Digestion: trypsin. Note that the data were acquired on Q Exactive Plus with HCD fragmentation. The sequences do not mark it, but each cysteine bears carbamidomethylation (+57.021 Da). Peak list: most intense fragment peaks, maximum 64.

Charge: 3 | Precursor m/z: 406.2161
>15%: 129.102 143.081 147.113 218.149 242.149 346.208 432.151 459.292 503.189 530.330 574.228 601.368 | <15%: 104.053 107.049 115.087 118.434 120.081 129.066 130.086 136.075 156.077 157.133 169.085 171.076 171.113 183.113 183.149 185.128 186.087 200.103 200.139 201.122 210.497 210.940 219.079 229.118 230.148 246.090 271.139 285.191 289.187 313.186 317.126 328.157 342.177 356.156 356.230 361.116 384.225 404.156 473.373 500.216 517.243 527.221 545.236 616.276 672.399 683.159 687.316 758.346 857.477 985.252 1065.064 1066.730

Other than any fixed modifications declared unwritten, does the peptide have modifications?
No modifications to list.

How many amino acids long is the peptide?
Residues: 14.

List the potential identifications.
IDMGGAAAAIGAAK, 99%

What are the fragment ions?
104.053 -> immonium M | 115.087 -> int AA-CO | 129.066 -> int GA | 129.102 -> y1-H2O | 130.086 -> y1-NH3 | 143.081 -> int AA | 147.113 -> y1 | 157.133 -> int AI-CO | 171.113 -> int IG | 185.128 -> int AI | 186.087 -> int GGA | 200.103 -> int GAA | 200.139 -> y2-H2O | 201.122 -> a2 | 218.149 -> y2 | 229.118 -> b2 | 230.148 -> y5++ | 242.149 -> int AIG | 246.090 -> int MGG | 271.139 -> int GAAA | 289.187 -> y3 | 313.186 -> int AAIG | 317.126 -> int MGGA | 346.208 -> y4 | 361.116 -> int DMGG | 459.292 -> y5 | 517.243 -> a6 | 527.221 -> b6-H2O | 530.330 -> y6 | 545.236 -> b6 | 601.368 -> y7 | 616.276 -> b7 | 672.399 -> y8 | 687.316 -> b8 | 758.346 -> b9 | 857.477 -> y11

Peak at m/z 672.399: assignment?
The annotation at m/z 672.399 is y8, which stands for the last 8 residues (AAAIGAAK), charge 1+.

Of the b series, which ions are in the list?
b2, b6, b7, b8 and b9.

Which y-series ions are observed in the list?
y1, y2, y3, y4, y5, y6, y7, y8 and y11.